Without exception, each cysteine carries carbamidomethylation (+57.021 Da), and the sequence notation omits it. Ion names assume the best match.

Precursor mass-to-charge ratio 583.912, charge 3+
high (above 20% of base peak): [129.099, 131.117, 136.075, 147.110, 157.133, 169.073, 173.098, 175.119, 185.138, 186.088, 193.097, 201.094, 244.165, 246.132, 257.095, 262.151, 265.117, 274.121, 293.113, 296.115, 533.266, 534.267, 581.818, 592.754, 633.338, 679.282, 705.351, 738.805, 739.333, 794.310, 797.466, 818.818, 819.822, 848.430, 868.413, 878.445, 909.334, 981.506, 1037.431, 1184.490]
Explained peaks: 136.075 -> imm. Y; 175.119 -> y1; 274.121 -> b2; 592.754 -> y9^2; 679.282 -> y5; 738.805 -> y11^2; 794.310 -> y6; 818.818 -> y12^2; 909.334 -> y7; 1037.431 -> y8; 1184.490 -> y9
Putative IDs:
  LCYEFKDDCNTER	99%
Mods: only the fixed ones
Bonds covered: 8 of 12
Neutral mass: 1748.714 Da

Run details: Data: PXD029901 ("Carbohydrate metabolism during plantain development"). The analysed material came from Musa AAB Group. Digestion: trypsin. MS/MS acquired on Q Exactive.